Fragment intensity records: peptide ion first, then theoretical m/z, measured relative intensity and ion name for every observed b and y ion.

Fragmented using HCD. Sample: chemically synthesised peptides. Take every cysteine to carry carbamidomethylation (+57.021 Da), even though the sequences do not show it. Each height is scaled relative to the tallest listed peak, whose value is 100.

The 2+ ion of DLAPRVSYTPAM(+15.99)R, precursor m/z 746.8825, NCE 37
175.119 -> 100 (y1)
229.118 -> 89 (b2)
490.244 -> 10 (y4)
553.309 -> 21 (b5)
689.369 -> 27 (y12 2+)
902.473 -> 16 (b8)
940.456 -> 13 (y8)
1003.521 -> 55 (b9)
1171.611 -> 11 (b11)

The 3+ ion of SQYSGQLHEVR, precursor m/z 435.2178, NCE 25
175.119 -> 6 (y1)
216.098 -> 42 (b2)
270.648 -> 3 (y4 2+)
274.187 -> 12 (y2)
327.190 -> 3 (y5 2+)
379.161 -> 2 (b3)
391.219 -> 2 (y6 2+)
403.230 -> 11 (y3)
419.730 -> 23 (y7 2+)
463.246 -> 53 (y8 2+)
523.215 -> 1 (b5)
540.289 -> 23 (y4)
544.778 -> 100 (y9 2+)
565.267 -> 1 (b10 2+)
608.807 -> 1 (y10 2+)
653.373 -> 14 (y5)
781.432 -> 2 (y6)
838.453 -> 9 (y7)
925.485 -> 7 (y8)

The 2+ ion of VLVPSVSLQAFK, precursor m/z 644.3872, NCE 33
147.113 -> 9 (y1)
213.160 -> 100 (b2)
294.181 -> 4 (y2)
312.228 -> 7 (b3)
365.218 -> 6 (y3)
488.777 -> 47 (y9 2+)
493.277 -> 7 (y4)
538.311 -> 4 (y10 2+)
606.361 -> 2 (y5)
693.393 -> 15 (y6)
792.461 -> 12 (y7)
879.493 -> 21 (y8)
976.546 -> 80 (y9)
1075.615 -> 8 (y10)

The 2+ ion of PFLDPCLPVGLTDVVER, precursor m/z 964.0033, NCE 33
175.119 -> 11 (y1)
245.128 -> 65 (b2)
358.213 -> 16 (b3)
473.239 -> 69 (b4)
502.298 -> 17 (y4)
617.325 -> 3 (y5)
718.373 -> 5 (y6)
727.887 -> 6 (y13 2+)
730.323 -> 5 (b6)
843.407 -> 11 (b7)
888.479 -> 17 (y8)
1084.600 -> 100 (y10)
1197.684 -> 13 (y11)
1357.714 -> 7 (y12)
1454.767 -> 73 (y13)
1569.794 -> 8 (y14)
1682.878 -> 4 (y15)

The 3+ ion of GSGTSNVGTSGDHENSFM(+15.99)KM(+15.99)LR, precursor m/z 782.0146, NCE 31
145.061 -> 8 (b2)
175.119 -> 9 (y1)
202.082 -> 9 (b3)
303.130 -> 7 (b4)
603.273 -> 8 (b7)
662.810 -> 13 (y10 2+)
748.835 -> 6 (y12 2+)
792.351 -> 10 (y13 2+)
842.875 -> 13 (y14 2+)
871.385 -> 100 (y15 2+)
920.919 -> 18 (y16 2+)
977.941 -> 20 (y17 2+)
1021.457 -> 26 (y18 2+)
1058.512 -> 5 (y8)

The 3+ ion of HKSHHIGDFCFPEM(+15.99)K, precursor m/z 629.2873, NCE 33
147.113 -> 56 (y1)
266.161 -> 27 (b2)
294.148 -> 40 (y2)
314.159 -> 100 (b5 2+)
370.701 -> 77 (b6 2+)
399.212 -> 10 (b7 2+)
423.191 -> 14 (y3)
456.725 -> 52 (b8 2+)
490.252 -> 31 (b4)
520.244 -> 78 (y4)
530.260 -> 19 (b9 2+)
610.275 -> 57 (b10 2+)
627.311 -> 25 (b5)
667.312 -> 32 (y5)
683.809 -> 61 (b11 2+)
698.805 -> 12 (y11 2+)
732.336 -> 10 (b12 2+)
740.395 -> 14 (b6)
796.857 -> 29 (b13 2+)
810.850 -> 8 (y13 2+)
827.343 -> 15 (y6)
874.898 -> 8 (y14 2+)
974.411 -> 12 (y7)
1089.438 -> 11 (y8)
1146.459 -> 41 (y9)
1259.543 -> 8 (y10)

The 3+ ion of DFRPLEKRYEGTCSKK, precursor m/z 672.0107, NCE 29
147.113 -> 74 (y1)
263.103 -> 18 (b2)
275.208 -> 12 (y2)
419.204 -> 17 (b3)
521.793 -> 6 (b8 2+)
564.777 -> 7 (y9 2+)
623.318 -> 33 (y5)
628.824 -> 100 (y10 2+)
667.846 -> 11 (b10 2+)
680.340 -> 7 (y6)
746.881 -> 10 (b12 2+)
758.383 -> 47 (b6)
798.414 -> 30 (y13 2+)
826.896 -> 10 (b13 2+)
870.412 -> 36 (b14 2+)
886.478 -> 7 (b7)
934.460 -> 83 (b15 2+)
972.445 -> 8 (y8)

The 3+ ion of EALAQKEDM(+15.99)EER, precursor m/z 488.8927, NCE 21
175.119 -> 1 (y1)
201.087 -> 9 (b2)
290.623 -> 2 (y4 2+)
304.162 -> 2 (y2)
314.171 -> 2 (b3)
348.137 -> 3 (y5 2+)
412.658 -> 1 (y6 2+)
433.204 -> 5 (y3)
476.706 -> 45 (y7 2+)
540.735 -> 55 (y8 2+)
576.253 -> 100 (y9 2+)
580.240 -> 3 (y4)
581.258 -> 1 (b10 2+)
632.796 -> 37 (y10 2+)
668.314 -> 3 (y11 2+)
695.266 -> 3 (y5)
824.309 -> 3 (y6)
952.404 -> 1 (y7)

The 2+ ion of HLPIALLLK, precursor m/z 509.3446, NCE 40
147.113 -> 62 (y1)
251.150 -> 100 (b2)
260.197 -> 25 (y2)
348.203 -> 6 (b3)
373.281 -> 13 (y3)
486.365 -> 8 (y4)
532.324 -> 10 (b5)
557.402 -> 8 (y5)
645.408 -> 14 (b6)
767.539 -> 25 (y7)

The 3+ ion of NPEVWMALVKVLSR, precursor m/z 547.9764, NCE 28
175.119 -> 2 (y1)
212.103 -> 18 (b2)
262.151 -> 3 (y2)
301.703 -> 7 (y5 2+)
341.146 -> 14 (b3)
351.237 -> 4 (y6 2+)
375.235 -> 7 (y3)
407.779 -> 7 (y7 2+)
440.214 -> 8 (b4)
443.298 -> 15 (y8 2+)
474.303 -> 17 (y4)
508.818 -> 37 (y9 2+)
601.858 -> 100 (y10 2+)
626.293 -> 1 (b5)
651.392 -> 61 (y11 2+)
701.467 -> 7 (y6)
715.913 -> 41 (y12 2+)
734.405 -> 6 (b13 2+)
757.334 -> 3 (b6)
764.439 -> 12 (y13 2+)
814.551 -> 4 (y7)
828.371 -> 4 (b7)
885.588 -> 6 (y8)
941.455 -> 3 (b8)
1016.628 -> 2 (y9)

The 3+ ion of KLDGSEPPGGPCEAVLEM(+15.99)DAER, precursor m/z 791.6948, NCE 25
175.119 -> 9 (y1)
242.186 -> 2 (b2)
304.162 -> 8 (y2)
357.213 -> 3 (b3)
364.185 -> 1 (b7 2+)
375.199 -> 8 (y3)
383.655 -> 2 (y6 2+)
414.235 -> 1 (b4)
440.197 -> 21 (y7 2+)
469.733 -> 5 (b10 2+)
489.732 -> 10 (y8 2+)
490.226 -> 19 (y4)
501.267 -> 8 (b5)
518.259 -> 4 (b11 2+)
525.250 -> 3 (y9 2+)
589.772 -> 3 (y10 2+)
598.274 -> 11 (b12 2+)
630.309 -> 68 (b6)
637.261 -> 26 (y5)
662.796 -> 31 (b13 2+)
698.314 -> 73 (b14 2+)
718.313 -> 21 (y12 2+)
727.362 -> 10 (b7)
746.824 -> 5 (y13 2+)
747.848 -> 38 (b15 2+)
766.304 -> 88 (y6)
804.390 -> 13 (b16 2+)
823.861 -> 8 (y15 2+)
868.912 -> 4 (b17 2+)
872.387 -> 33 (y16 2+)
879.388 -> 100 (y7)
881.436 -> 18 (b9)
938.458 -> 34 (b10)
978.456 -> 40 (y8)
1035.510 -> 3 (b11)
1049.493 -> 20 (y9)
1178.536 -> 8 (y10)
1195.541 -> 4 (b12)
1324.584 -> 4 (b13)
1338.566 -> 2 (y11)
1395.621 -> 9 (b14)
1435.619 -> 1 (y12)
1494.689 -> 6 (b15)
1607.773 -> 2 (b16)

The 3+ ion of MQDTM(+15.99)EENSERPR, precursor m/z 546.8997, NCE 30
175.119 -> 1 (y1)
214.640 -> 1 (y3 2+)
260.106 -> 18 (b2)
272.172 -> 3 (y2)
322.677 -> 1 (y5 2+)
375.133 -> 4 (b3)
379.699 -> 4 (y6 2+)
428.273 -> 3 (y3)
444.220 -> 5 (y7 2+)
508.741 -> 9 (y8 2+)
582.259 -> 7 (y9 2+)
632.783 -> 26 (y10 2+)
690.296 -> 100 (y11 2+)
754.326 -> 35 (y12 2+)
758.390 -> 1 (y6)

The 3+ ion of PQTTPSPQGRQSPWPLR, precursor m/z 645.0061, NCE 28
175.119 -> 5 (y1)
226.119 -> 44 (b2)
327.166 -> 12 (b3)
334.698 -> 1 (y5 2+)
385.256 -> 1 (y3)
428.214 -> 9 (b4)
548.804 -> 2 (y9 2+)
612.299 -> 1 (b6)
612.833 -> 1 (y10 2+)
633.315 -> 15 (b12 2+)
661.360 -> 7 (y11 2+)
668.388 -> 2 (y5)
704.876 -> 3 (y12 2+)
753.402 -> 71 (y13 2+)
755.420 -> 1 (y6)
774.881 -> 1 (b14 2+)
803.926 -> 24 (y14 2+)
823.408 -> 1 (b15 2+)
854.450 -> 100 (y15 2+)
918.479 -> 16 (y16 2+)

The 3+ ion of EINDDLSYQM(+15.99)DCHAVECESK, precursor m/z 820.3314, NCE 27
147.113 -> 1 (y1)
234.145 -> 7 (y2)
243.134 -> 9 (b2)
523.218 -> 9 (y4)
587.231 -> 5 (b5)
617.745 -> 6 (y10 2+)
652.261 -> 10 (y5)
691.263 -> 14 (y11 2+)
751.329 -> 7 (y6)
755.292 -> 19 (y12 2+)
822.366 -> 4 (y7)
836.824 -> 44 (y13 2+)
880.340 -> 100 (y14 2+)
936.882 -> 30 (y15 2+)
994.395 -> 24 (y16 2+)
1051.909 -> 19 (y17 2+)
1108.930 -> 56 (y18 2+)
1119.456 -> 5 (y9)
1234.483 -> 5 (y10)